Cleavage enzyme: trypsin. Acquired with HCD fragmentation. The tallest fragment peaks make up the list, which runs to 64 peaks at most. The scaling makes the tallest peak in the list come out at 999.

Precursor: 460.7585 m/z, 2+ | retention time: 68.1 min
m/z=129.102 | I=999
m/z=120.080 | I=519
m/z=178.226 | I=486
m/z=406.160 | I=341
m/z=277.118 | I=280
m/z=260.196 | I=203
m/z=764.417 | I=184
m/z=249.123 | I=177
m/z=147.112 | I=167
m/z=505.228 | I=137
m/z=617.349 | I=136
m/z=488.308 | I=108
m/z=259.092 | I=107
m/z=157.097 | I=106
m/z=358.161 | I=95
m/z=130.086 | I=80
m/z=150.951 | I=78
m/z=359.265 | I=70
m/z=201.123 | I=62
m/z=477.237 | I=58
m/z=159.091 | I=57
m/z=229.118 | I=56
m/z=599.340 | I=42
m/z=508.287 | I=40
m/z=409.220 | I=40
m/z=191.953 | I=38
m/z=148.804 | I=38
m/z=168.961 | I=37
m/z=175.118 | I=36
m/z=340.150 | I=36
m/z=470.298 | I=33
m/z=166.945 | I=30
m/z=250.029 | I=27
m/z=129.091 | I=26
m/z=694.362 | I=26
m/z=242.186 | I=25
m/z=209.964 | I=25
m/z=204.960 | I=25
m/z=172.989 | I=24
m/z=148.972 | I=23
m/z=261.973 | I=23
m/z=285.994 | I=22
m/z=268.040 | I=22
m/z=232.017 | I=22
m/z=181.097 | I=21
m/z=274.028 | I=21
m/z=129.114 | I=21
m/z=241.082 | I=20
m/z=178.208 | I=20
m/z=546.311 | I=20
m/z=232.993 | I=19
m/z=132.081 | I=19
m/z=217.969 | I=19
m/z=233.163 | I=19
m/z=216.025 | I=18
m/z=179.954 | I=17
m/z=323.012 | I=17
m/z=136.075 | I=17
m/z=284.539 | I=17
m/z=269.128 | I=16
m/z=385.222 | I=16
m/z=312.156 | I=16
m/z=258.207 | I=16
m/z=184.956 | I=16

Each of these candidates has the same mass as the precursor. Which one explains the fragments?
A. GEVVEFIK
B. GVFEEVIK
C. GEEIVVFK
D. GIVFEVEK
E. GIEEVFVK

Option B: GVFEEVIK. Per candidate, the matched b and y ions number 2 for A, 7 for B, 1 for C, 1 for D and 1 for E.

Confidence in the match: secure
Assigned peaks: 120.080 [immonium F] | 129.102 [a2] | 130.086 [y1-NH3] | 147.112 [y1] | 157.097 [b2] | 201.123 [internal EV-CO] | 229.118 [internal EV] | 241.082 [internal EE-H2O] | 242.186 [y2-H2O] | 249.123 [internal FE-CO] | 259.092 [internal EE] | 260.196 [y2] | 277.118 [internal FE] | 340.150 [internal EEV-H2O] | 358.161 [internal EEV] | 359.265 [y3] | 406.160 [internal FEE] | 470.298 [y4-H2O] | 488.308 [y4] | 505.228 [internal VFEE] | 599.340 [y5-H2O] | 617.349 [y5] | 764.417 [y6]